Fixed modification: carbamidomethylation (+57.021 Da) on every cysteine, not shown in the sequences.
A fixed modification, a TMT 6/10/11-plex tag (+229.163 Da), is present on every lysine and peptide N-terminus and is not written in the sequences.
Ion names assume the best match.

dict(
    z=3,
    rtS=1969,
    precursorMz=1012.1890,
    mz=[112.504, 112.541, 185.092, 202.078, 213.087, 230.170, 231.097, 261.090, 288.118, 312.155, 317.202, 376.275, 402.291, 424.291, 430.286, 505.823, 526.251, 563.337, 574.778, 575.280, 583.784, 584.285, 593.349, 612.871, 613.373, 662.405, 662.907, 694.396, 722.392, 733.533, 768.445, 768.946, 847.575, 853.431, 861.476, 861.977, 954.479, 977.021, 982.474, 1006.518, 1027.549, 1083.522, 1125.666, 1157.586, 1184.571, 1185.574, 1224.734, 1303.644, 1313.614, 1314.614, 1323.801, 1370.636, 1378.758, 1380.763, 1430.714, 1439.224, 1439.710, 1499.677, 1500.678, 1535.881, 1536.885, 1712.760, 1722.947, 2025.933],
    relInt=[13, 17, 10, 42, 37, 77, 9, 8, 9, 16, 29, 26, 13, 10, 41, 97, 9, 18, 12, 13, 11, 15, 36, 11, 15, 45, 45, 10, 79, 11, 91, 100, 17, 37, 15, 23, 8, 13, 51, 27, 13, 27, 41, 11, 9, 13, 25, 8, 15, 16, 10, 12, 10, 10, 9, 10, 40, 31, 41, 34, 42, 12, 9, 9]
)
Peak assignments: 768.95 (y9²⁺ 13C) | 505.82 (y4²⁺) | 768.45 (y9²⁺) | 722.39 (b4) | 230.17 (tag ion) | 662.91 (y7²⁺ 13C) | 662.41 (y7²⁺) | 1536.89 (y9 13C) | 1500.68 (b11 13C) | 430.29 (b2) | 1125.67 (y5) | 213.09 (int(PD)) | 593.35 (b3) | 1535.88 (y9) | 1499.68 (b11) | 317.20 (b1) | 1006.52 (precursor-NH3³⁺) | 1083.52 (b7) | 376.28 (y1) | 1224.73 (y6) | 861.98 (y11²⁺ 13C) | 563.34 (y5²⁺) | 847.58 (y3) | 312.16 (int(PDV)) | 1314.61 (b9 13C) | 1313.61 (b9) | 613.37 (y6²⁺ 13C) | 861.48 (y11²⁺) | 402.29 (a2) | 1185.57 (b8 13C) | 1370.64 (b10) | 612.87 (y6²⁺) | 733.53 (y2) | 185.09 (int(PD-CO)) | 1323.80 (y7) | 694.40 (a4) | 424.29 (y3²⁺) | 231.10 (int(TE)) | 1184.57 (b8) | 288.12 (int(TEG)) | 526.25 (int(PDVVD))
Ranked matches: {"SLYEM(ox)E(me)ATEGEPDVVDYNKK": "85%"}
Elemental formula: C125[13C]12H215N26[15N]3O45S
Calculated mass: 3033.5461 Da
Order taken from the database: M5-A7, P12-D13

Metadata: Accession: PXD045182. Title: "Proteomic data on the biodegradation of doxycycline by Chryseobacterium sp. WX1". Sample from Chryseobacterium sp. P567. Experimental condition: strain: WX1; material: cells; time: 24 h; medium: doxycycline degradation medium. For digestion, trypsin was used. Mass spectrometer Orbitrap Exploris 480, fragmentation HCD.